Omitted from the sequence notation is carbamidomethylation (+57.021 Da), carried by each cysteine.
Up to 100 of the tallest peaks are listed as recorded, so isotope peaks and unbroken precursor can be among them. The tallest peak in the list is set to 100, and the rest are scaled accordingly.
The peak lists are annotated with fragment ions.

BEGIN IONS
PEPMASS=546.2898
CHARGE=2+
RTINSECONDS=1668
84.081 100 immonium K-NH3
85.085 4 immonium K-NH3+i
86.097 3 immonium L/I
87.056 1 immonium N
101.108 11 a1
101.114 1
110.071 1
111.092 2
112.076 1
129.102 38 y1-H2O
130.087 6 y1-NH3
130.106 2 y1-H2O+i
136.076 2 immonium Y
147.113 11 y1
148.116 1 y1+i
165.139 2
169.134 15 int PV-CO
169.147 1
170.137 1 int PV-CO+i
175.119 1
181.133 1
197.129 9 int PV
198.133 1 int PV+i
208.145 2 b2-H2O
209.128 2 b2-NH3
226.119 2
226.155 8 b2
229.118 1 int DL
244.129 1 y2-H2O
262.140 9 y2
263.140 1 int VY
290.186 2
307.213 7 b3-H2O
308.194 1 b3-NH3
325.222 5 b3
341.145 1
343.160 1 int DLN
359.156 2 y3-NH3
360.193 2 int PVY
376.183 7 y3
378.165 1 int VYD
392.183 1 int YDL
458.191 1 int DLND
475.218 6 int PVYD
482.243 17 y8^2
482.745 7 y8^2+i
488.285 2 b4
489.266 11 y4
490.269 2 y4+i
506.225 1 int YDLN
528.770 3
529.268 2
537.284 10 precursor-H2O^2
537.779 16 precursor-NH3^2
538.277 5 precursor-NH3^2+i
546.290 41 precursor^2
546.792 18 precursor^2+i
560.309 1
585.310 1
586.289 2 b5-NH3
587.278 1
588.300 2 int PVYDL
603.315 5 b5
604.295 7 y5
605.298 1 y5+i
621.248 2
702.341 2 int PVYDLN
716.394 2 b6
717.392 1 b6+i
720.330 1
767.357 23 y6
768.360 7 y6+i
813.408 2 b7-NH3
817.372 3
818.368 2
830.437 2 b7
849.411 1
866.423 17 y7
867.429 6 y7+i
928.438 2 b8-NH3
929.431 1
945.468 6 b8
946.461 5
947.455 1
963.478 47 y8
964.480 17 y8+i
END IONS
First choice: KPVYDLNDK
How sure: 99%
Mods: none
Elemental formula: C49H78N12O16
Explained intensity: 94%
Stretches of unproven order: none

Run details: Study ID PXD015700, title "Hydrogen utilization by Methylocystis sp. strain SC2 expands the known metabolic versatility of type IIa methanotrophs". The sample comes from Methylocystis hydrogenophila. The peptides come from proteins digested with trypsin. Instrument for these spectra: Q Exactive.